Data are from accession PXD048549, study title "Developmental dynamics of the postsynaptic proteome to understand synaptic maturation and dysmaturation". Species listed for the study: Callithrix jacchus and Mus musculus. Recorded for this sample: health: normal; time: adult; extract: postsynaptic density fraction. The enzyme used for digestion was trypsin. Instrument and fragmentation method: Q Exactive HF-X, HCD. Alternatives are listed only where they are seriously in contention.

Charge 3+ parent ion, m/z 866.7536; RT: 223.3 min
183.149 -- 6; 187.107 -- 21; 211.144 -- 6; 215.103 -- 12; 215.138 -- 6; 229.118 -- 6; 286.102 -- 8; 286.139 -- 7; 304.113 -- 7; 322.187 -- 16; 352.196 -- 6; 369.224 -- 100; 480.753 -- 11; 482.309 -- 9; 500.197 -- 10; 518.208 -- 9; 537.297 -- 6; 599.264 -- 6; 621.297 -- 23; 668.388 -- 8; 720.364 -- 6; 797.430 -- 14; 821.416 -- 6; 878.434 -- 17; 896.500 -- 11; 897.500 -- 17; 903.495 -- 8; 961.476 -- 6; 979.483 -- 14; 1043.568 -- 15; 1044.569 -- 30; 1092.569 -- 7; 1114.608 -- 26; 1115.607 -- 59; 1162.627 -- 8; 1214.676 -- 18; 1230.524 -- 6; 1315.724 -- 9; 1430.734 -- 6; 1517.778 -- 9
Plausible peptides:
  ALTPQC[Carboxymethyl]GSGEDLYILTGTVPSDFR 0.90
PTMs: carboxymethylation on C6
Chemical formula: C113H176N28O40S
Calculated mass: 2597.2319 Da
Matched intensity: 18%
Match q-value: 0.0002
Measured neutral mass: 2597.239 Da
Residues whose order the peaks leave open: A1-L12, Y13-I14, P20-D22, F23-R24
Ions assigned: 322.187 = y(2)+, 621.297 = y(5)+, 720.364 = y(6)+, 821.416 = y(7)+, 878.434 = y(8)+, 961.476 = y(9)-H2O+, 979.483 = y(9)+, 1092.569 = y(10)+, 1230.524 = b(12)+